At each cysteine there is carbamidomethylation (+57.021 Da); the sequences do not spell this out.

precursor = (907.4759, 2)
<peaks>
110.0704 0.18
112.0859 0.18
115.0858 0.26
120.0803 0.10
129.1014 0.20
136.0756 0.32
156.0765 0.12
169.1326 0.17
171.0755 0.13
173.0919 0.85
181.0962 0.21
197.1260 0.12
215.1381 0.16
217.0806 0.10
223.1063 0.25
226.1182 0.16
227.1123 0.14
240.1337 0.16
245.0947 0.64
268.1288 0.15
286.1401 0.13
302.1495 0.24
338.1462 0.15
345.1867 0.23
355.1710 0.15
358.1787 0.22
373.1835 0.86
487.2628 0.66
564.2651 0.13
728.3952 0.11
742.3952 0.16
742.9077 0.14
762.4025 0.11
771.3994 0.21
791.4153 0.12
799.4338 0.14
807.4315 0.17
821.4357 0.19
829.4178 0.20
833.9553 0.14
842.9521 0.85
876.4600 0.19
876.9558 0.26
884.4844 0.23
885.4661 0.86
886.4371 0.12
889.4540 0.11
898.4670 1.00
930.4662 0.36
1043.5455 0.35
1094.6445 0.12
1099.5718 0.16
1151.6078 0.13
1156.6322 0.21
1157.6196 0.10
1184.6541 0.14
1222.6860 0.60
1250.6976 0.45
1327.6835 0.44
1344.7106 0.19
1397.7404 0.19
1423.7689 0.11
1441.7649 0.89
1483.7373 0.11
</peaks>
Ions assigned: y2 = 173.09, y5 = 487.26, y8 = 829.42, y9 = 930.47, y10 = 1043.55, y11 = 1156.63, y13 = 1344.71, y14 = 1441.76, y15^2+ = 799.43, y16^2+ = 842.95, b2 = 217.08, b3 = 373.18, b7 = 771.40, b8 = 884.48, b10 = 1099.57, b12 = 1327.68, b13^2+ = 742.40, b15^2+ = 821.44, y16-H2O^2+ = 833.96, b3-H2O = 355.17, a3 = 345.19, parent-H2O^2+ = 898.47, internal-TL = 215.14, internal-PST-H2O = 268.13, internal-PST = 286.14, imm. R-NH3 = 112.09
Possible sequences:
* ESRPSTLLTNLDRGTPG (confidence 99%)
Chemical formula: C75H128N24O28
Cleavages seen: 12 of 16

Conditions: Sample conditions: run type: standard. Ions fragmented via HCD. Source: synthetic peptides.